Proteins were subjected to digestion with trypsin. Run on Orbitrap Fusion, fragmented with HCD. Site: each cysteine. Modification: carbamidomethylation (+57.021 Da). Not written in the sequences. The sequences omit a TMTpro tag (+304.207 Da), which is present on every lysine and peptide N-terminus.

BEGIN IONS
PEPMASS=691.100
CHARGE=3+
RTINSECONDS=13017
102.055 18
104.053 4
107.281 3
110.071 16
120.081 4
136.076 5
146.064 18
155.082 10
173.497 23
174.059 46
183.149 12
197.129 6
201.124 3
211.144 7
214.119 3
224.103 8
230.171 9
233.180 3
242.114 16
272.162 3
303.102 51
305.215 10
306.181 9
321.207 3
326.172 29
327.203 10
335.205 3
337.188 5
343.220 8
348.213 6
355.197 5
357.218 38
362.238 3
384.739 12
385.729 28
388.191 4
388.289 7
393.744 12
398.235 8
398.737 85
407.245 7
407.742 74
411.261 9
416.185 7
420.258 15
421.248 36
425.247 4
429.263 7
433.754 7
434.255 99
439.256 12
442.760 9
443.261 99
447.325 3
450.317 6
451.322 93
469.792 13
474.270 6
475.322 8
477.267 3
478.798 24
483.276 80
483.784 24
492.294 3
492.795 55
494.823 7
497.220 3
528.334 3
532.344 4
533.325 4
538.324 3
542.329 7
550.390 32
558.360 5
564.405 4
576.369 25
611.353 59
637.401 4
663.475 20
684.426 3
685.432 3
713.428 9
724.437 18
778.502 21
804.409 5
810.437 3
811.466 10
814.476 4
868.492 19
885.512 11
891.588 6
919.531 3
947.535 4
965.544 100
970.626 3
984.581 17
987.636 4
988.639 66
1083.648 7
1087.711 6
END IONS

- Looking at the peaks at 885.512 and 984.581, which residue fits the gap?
  They sit 99.069 apart, and that matches valine (V) (residue mass 99.068).

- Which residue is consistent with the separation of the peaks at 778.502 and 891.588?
  Subtraction gives 113.086, which matches the residue mass of leucine or isoleucine (L/I) (113.084).

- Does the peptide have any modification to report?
  None to report.

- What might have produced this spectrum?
  GLTHTAVVPLDLVK
Confidence: 99%
Other contenders: nothing close

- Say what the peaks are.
  110.07 = immonium H; 183.15 = internal-PL-CO; 197.13 = internal-VP; 211.14 = internal-PL; 272.16 = internal-TAV; 305.22 = tag ion; 326.17 = internal-PLD; 348.21 = b4-H2O²⁺; 357.22 = b4²⁺; 362.24 = b1; 398.74 = b5-H2O²⁺; 407.74 = b5²⁺; 434.26 = b6-H2O²⁺; 439.26 = internal-PLDL; 443.26 = b6²⁺; 447.33 = a2; 451.32 = y1; 475.32 = b2; 492.80 = b7²⁺; 494.82 = y6²⁺; 533.33 = b8-H2O²⁺; 538.32 = internal-PLDLV; 542.33 = b8²⁺; 550.39 = y2; 558.36 = b3-H2O; 576.37 = b3; 663.48 = y3; 685.43 = a4; 713.43 = b4; 778.50 = y4; 814.48 = b5; 885.51 = b6; 891.59 = y5; 970.63 = y6-H2O; 984.58 = b7; 988.64 = y6; 1083.65 = b8; 1087.71 = y7

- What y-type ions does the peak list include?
  y1, y2, y3, y4, y5, y6 and y7.

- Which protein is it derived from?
  Solute carrier family 25 member 3 (Slc25a3, Q8VEM8), residues 72 to 85.

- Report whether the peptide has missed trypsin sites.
  No missed sites.

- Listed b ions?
  b1, b2, b3, b4, b5, b6, b7 and b8.